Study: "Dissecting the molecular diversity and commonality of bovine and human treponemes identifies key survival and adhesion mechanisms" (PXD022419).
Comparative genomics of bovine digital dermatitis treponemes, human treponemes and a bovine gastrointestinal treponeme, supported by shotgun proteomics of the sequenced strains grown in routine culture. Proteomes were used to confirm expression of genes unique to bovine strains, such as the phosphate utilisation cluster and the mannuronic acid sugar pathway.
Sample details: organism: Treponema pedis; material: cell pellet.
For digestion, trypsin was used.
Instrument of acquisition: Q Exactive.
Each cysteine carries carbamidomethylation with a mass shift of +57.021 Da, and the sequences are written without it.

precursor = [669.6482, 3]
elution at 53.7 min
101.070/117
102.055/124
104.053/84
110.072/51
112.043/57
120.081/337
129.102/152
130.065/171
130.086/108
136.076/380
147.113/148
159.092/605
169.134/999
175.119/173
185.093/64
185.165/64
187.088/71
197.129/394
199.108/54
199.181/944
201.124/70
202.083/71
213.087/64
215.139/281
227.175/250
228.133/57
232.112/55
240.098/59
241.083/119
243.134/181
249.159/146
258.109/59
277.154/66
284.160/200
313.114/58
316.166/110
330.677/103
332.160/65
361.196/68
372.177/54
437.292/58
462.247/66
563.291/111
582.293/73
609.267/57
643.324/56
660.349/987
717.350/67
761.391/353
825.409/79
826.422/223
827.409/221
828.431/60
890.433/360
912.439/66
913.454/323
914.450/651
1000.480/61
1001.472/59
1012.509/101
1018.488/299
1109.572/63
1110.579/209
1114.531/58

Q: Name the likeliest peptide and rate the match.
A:
1. LEENSMWVQETPTTWR: 99%

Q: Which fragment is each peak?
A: 101.07 = imm Q | 102.06 = imm E | 104.05 = imm M | 159.09 = imm W | 175.12 = y1 | 215.14 = a2 | 243.13 = b2 | 330.68 = y5(2+) | 361.20 = y2 | 372.18 = b3 | 462.25 = y3 | 563.29 = y4 | 643.32 = y5-17 | 660.35 = y5 | 761.39 = y6 | 890.43 = y7 | 1000.48 = y8-18 | 1001.47 = y8-17 | 1018.49 = y8

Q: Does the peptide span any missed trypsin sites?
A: No site was missed.

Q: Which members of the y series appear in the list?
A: y1, y2, y3, y4, y5, y6, y7 and y8.